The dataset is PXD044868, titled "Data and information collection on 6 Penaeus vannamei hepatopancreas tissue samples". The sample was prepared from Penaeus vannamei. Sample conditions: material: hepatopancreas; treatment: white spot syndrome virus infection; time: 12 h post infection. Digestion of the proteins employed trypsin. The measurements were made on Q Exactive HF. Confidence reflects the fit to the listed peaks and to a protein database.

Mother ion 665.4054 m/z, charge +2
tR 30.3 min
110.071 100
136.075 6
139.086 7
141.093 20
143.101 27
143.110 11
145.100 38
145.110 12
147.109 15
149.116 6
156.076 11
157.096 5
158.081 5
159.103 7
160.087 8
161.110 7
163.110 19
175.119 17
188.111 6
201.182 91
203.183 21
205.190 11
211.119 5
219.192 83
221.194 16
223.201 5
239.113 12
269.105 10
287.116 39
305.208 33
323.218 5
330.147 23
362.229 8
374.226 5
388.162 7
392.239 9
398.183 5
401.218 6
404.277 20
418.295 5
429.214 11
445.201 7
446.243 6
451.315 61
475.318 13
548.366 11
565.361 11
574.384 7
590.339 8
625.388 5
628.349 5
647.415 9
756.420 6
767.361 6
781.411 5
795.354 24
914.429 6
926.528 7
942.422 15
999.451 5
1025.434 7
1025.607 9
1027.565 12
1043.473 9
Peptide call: (itraq8)-VAVMSSK(itraq8)
Estimated probability: 90%
Competing matches: none
Calculated mass: 1328.7947 Da
Precursor error: +1.1 ppm
Explained intensity: 12%
Bonds covered: 5 of 6
Observed mass: 1328.796 Da
Stretches of unproven order: none
Explained peaks:
110.071 100 unassigned
136.075 6 unassigned
139.086 7 unassigned
141.093 20 unassigned
143.101 27 unassigned
143.110 11 unassigned
145.100 38 unassigned
145.110 12 unassigned
147.109 15 unassigned
149.116 6 unassigned
156.076 11 unassigned
157.096 5 unassigned
158.081 5 unassigned
159.103 7 unassigned
160.087 8 unassigned
161.110 7 unassigned
163.110 19 unassigned
175.119 17 unassigned
188.111 6 unassigned
201.182 91 unassigned
203.183 21 unassigned
205.190 11 unassigned
211.119 5 unassigned
219.192 83 unassigned
221.194 16 unassigned
223.201 5 unassigned
239.113 12 unassigned
269.105 10 unassigned
287.116 39 unassigned
305.208 33 unassigned
323.218 5 unassigned
330.147 23 unassigned
362.229 8 unassigned
374.226 5 unassigned
388.162 7 unassigned
392.239 9 unassigned
398.183 5 unassigned
401.218 6 unassigned
404.277 20 b1
418.295 5 unassigned
429.214 11 unassigned
445.201 7 unassigned
446.243 6 unassigned
451.315 61 y1
475.318 13 b2
548.366 11 unassigned
565.361 11 unassigned
574.384 7 b3
590.339 8 unassigned
625.388 5 y3
628.349 5 unassigned
647.415 9 unassigned
756.420 6 y4
767.361 6 unassigned
781.411 5 unassigned
795.354 24 unassigned
914.429 6 unassigned
926.528 7 y6
942.422 15 unassigned
999.451 5 unassigned
1025.434 7 unassigned
1025.607 9 unassigned
1027.565 12 unassigned
1043.473 9 unassigned